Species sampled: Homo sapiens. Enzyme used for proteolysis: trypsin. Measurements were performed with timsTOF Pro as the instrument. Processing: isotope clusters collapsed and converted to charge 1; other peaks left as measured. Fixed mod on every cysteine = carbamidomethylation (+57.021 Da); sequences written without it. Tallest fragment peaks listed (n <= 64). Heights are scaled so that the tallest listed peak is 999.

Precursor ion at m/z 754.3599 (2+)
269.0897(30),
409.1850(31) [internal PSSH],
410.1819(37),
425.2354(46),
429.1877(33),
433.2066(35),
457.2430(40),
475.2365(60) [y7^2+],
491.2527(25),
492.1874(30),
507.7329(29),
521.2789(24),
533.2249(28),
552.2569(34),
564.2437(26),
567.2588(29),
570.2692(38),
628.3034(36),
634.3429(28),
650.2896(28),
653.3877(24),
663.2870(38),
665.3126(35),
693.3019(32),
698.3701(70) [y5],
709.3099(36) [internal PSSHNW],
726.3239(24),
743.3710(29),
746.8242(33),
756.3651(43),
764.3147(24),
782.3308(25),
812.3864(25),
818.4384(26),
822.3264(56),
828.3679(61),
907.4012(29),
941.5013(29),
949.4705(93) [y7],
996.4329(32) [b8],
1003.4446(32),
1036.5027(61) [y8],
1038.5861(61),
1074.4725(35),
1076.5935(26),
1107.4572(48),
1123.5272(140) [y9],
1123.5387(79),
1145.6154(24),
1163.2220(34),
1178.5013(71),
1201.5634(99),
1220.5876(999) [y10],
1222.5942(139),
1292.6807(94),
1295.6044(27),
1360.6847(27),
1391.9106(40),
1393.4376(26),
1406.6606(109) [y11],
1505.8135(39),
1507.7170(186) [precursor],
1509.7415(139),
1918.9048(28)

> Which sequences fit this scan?
TWPSSHNWFFAK
How sure: high

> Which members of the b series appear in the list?
b8.

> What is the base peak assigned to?
The identity of the m/z 1220.5876 peak is y10: the last 10 residues (PSSHNWFFAK), charge 1+.